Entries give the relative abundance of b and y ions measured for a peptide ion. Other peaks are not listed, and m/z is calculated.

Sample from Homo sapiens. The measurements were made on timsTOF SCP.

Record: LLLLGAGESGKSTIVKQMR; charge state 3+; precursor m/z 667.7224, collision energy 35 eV
227.175 = 100% b2
306.159 = 49% y2
340.259 = 43% b3
434.218 = 18% y3
545.824 = 58% y9^2
563.827 = 75% b12^2
574.334 = 40% y10^2
581.402 = 21% b6
617.850 = 53% y11^2
661.381 = 17% y5
682.372 = 28% y12^2
710.882 = 42% y13^2
746.401 = 41% y14^2
774.465 = 8% y6
774.912 = 77% y15^2
831.454 = 66% y16^2
875.513 = 7% y7
887.996 = 35% y17^2
962.545 = 14% y8
1147.662 = 25% y10

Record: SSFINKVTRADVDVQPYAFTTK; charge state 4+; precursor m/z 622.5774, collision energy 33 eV
284.160 = 39% y5^2
322.140 = 45% b3
349.208 = 38% y3
414.219 = 22% y7^2
435.224 = 17% b4
496.277 = 48% y4
567.314 = 43% y5
610.325 = 50% b11^2
717.373 = 97% b13^2
730.377 = 6% y6
766.907 = 100% b14^2
776.430 = 23% b7
827.430 = 71% y7
1083.581 = 36% y19^2

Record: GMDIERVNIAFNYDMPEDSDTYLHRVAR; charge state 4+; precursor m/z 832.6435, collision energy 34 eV
304.096 = 2% b3
345.224 = 9% y3
376.238 = 12% y6^2
417.180 = 9% b4
457.770 = 11% y7^2
458.221 = 22% b8^2
501.326 = 6% y4
508.293 = 17% y8^2
514.763 = 25% b9^2
546.223 = 7% b5
550.282 = 26% b10^2
609.323 = 37% y10^2
623.816 = 13% b11^2
638.385 = 7% y5
666.836 = 19% y11^2
680.838 = 19% b12^2
702.324 = 15% b6
731.358 = 25% y12^2
751.469 = 4% y6
762.369 = 22% b13^2
779.884 = 100% y13^2
801.392 = 9% b7
819.883 = 14% b14^2
845.404 = 22% y14^2
885.403 = 15% b15^2
902.918 = 59% y15^2
915.435 = 28% b8
984.449 = 13% y16^2
1015.580 = 2% y8
1028.519 = 16% b9
1041.471 = 22% y17^2
1099.480 = 7% b19^2
1099.556 = 7% b10
1115.005 = 16% y18^2
1150.524 = 8% y19^2
1156.994 = 6% b20^2
1217.639 = 5% y10
1246.625 = 4% b11
1264.087 = 11% y21^2
1360.668 = 6% b12

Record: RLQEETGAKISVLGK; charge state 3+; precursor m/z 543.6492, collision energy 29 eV
204.134 = 48% y2
270.192 = 50% b2
317.218 = 54% y3
328.672 = 55% b5^2
372.753 = 43% y7^2
379.196 = 42% b6^2
398.251 = 43% b3
408.271 = 51% y8^2
416.287 = 29% y4
436.782 = 58% y9^2
487.306 = 56% y10^2
503.319 = 98% y5
507.272 = 47% b9^2
527.294 = 68% b4
551.827 = 43% y11^2
563.814 = 31% b10^2
607.330 = 89% b11^2
616.348 = 42% y12^2
616.403 = 73% y6
656.336 = 100% b5
656.865 = 40% b12^2
680.378 = 25% y13^2
713.407 = 42% b13^2
736.920 = 29% y14^2
741.917 = 28% b14^2
744.498 = 42% y7
757.384 = 34% b6
814.405 = 90% b7
872.556 = 24% y9
885.442 = 55% b8
973.604 = 16% y10
1013.537 = 20% b9

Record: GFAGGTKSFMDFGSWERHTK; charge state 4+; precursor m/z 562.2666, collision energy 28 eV
205.097 = 86% b2
276.134 = 79% b3
333.156 = 44% b4
385.219 = 100% y3
472.241 = 49% y7^2
500.752 = 100% y8^2
541.320 = 74% y4
631.799 = 59% y10^2
670.363 = 73% y5
697.320 = 67% y11^2
706.352 = 62% b8
814.370 = 84% y13^2

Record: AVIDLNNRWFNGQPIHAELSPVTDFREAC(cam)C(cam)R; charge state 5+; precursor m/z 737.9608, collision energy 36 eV
284.197 = 49% b3
399.224 = 44% b4
426.184 = 72% y6^2
499.718 = 100% y7^2
512.308 = 31% b5
566.217 = 17% y4
615.325 = 44% b10^2
626.351 = 9% b6
695.260 = 62% y5
705.816 = 65% y11^2
740.394 = 72% b7
749.332 = 52% y12^2
805.874 = 37% y13^2
870.396 = 33% y14^2
905.914 = 62% y15^2
974.444 = 24% y16^2
1082.574 = 31% b9
1313.573 = 23% y10

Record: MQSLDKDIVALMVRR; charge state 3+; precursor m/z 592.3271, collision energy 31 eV
260.106 = 54% b2
347.138 = 34% b3
373.229 = 50% y6^2
422.763 = 43% y7^2
430.288 = 48% y3
466.231 = 29% b8^2
479.305 = 43% y8^2
536.818 = 41% y9^2
551.284 = 62% b10^2
561.329 = 45% y4
575.249 = 40% b5
600.866 = 42% y10^2
658.379 = 47% y11^2
673.346 = 58% b12^2
703.344 = 24% b6
714.921 = 92% y12^2
745.450 = 15% y6
758.437 = 100% y13^2
822.467 = 29% y14^2
957.603 = 32% y8

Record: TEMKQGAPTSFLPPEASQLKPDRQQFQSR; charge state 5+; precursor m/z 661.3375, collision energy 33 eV
262.151 = 67% y2
373.679 = 62% b7^2
397.201 = 47% y6^2
422.205 = 61% b8^2
472.729 = 39% b9^2
475.252 = 80% y7^2
490.233 = 35% b4
516.245 = 29% b10^2
537.278 = 32% y4
581.292 = 73% y9^2
618.292 = 57% b5
645.339 = 72% y10^2
665.337 = 20% y5
675.313 = 29% b6
701.881 = 47% y11^2
743.374 = 53% b14^2
746.350 = 62% b7
765.910 = 61% y12^2
793.395 = 100% y6
809.426 = 48% y13^2
843.403 = 36% b8
844.945 = 93% y14^2
909.466 = 53% y15^2
944.451 = 23% b9
949.496 = 38% y7
957.993 = 41% y16^2
1006.519 = 49% y17^2
1007.501 = 81% b19^2
1178.551 = 63% b11

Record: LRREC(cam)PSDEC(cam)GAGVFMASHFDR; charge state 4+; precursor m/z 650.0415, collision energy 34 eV
287.640 = 64% y4^2
290.146 = 34% y2
331.156 = 10% y5^2
358.187 = 24% b5^2
366.675 = 37% y6^2
426.294 = 20% b3
432.195 = 67% y7^2
437.214 = 27% y3
450.229 = 52% b7^2
505.729 = 35% y8^2
507.743 = 38% b8^2
555.336 = 25% b4
572.264 = 37% b9^2
574.273 = 97% y4
583.774 = 20% y10^2
619.293 = 28% y11^2
647.803 = 13% y12^2
652.280 = 18% b10^2
661.305 = 27% y5
680.790 = 67% b11^2
716.309 = 13% b12^2
727.819 = 12% y13^2
732.342 = 76% y6
744.820 = 100% b13^2
792.340 = 33% y14^2
794.354 = 35% b14^2
863.383 = 49% y7
867.888 = 28% b15^2
899.452 = 10% b7
933.408 = 23% b16^2
1010.451 = 21% y8
1012.443 = 47% b18^2
1014.479 = 10% b8
1021.911 = 29% y18^2
1454.630 = 24% y13

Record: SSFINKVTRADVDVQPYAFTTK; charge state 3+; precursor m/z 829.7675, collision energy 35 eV
248.160 = 50% y2
322.140 = 52% b3
349.208 = 50% y3
478.248 = 62% y8^2
496.277 = 17% y4
527.782 = 99% y9^2
549.267 = 46% b5
567.314 = 75% y5
610.325 = 98% b11^2
659.859 = 44% b12^2
717.373 = 74% b13^2
730.377 = 100% y6
766.907 = 74% b14^2
776.430 = 58% b7
827.430 = 42% y7
830.936 = 39% b15^2
856.436 = 47% y15^2
905.970 = 39% y16^2
955.488 = 46% y8
970.018 = 51% y17^2
1027.039 = 28% y18^2
1054.557 = 16% y9
1083.581 = 51% y19^2

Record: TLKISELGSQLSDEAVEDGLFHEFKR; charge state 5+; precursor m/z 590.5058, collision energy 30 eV
303.214 = 45% y2
358.696 = 57% y5^2
450.282 = 46% y3
456.318 = 23% b4
517.283 = 55% y8^2
529.298 = 100% b10^2
574.796 = 8% y9^2
579.325 = 60% y4
639.317 = 98% y10^2
672.393 = 62% b6
688.852 = 36% y11^2
716.384 = 18% y5
724.370 = 45% y12^2
751.391 = 47% b14^2
785.477 = 57% b7
842.498 = 50% b8
863.452 = 37% y6
889.921 = 68% y15^2
1033.558 = 44% y8

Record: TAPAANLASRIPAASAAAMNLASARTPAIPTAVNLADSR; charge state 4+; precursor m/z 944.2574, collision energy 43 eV
270.145 = 64% b3
377.178 = 40% y3
412.219 = 45% b5
522.278 = 66% y10^2
526.262 = 24% b6
639.346 = 21% b7
653.367 = 44% b14^2
675.342 = 32% y6
732.402 = 42% b16^2
767.920 = 100% b17^2
774.410 = 40% y7
791.439 = 26% y15^2
803.439 = 29% b18^2
845.448 = 52% y8
870.474 = 37% y17^2
905.992 = 20% y18^2
925.981 = 76% b20^2
946.495 = 48% y9
1019.556 = 62% y20^2
1043.548 = 30% y10
1120.594 = 52% y22^2
1156.632 = 32% y11
1225.650 = 9% b26^2

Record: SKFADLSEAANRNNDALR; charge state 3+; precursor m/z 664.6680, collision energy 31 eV
359.240 = 46% y3
363.203 = 10% b3
375.195 = 67% b7^2
434.240 = 88% b4
510.753 = 86% b10^2
522.271 = 99% y9^2
549.267 = 49% b5
557.789 = 78% y10^2
588.310 = 60% y5
622.311 = 45% y11^2
662.351 = 36% b6
665.827 = 75% y12^2
702.353 = 50% y6
722.369 = 90% y13^2
749.383 = 51% b7
779.882 = 63% y14^2
815.401 = 82% y15^2
878.425 = 42% b8
888.935 = 100% y16^2